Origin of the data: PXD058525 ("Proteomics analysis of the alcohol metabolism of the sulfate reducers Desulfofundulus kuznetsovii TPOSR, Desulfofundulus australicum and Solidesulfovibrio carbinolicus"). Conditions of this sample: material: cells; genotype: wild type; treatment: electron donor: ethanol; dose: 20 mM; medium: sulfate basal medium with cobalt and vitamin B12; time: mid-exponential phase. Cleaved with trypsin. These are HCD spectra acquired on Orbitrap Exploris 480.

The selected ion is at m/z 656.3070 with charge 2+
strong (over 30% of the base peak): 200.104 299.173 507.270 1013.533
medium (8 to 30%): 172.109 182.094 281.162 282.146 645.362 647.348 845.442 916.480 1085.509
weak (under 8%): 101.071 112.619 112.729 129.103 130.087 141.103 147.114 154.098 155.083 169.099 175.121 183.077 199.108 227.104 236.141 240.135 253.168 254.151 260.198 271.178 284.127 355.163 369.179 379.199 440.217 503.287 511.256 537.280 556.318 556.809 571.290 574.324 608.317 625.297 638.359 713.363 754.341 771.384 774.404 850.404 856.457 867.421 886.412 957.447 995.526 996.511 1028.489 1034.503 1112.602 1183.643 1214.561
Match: PEGAADYAAGYAR
Estimated probability: 0.99
PTMs: none
Formula: C57H82N16O20
Precursor error: +7.9 ppm
Intensity explained: 13%
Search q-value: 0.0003
Precursor neutral mass: 1310.599 Da
Peptide ends: one end was not made by the enzyme
Ions assigned:
175.12 → y1
199.11 → a2
227.10 → b2
284.13 → b3
355.16 → b4
537.28 → y5
608.32 → y6
771.38 → y7
886.41 → y8
957.45 → y9
1028.49 → y10
1085.51 → y11
1214.56 → y12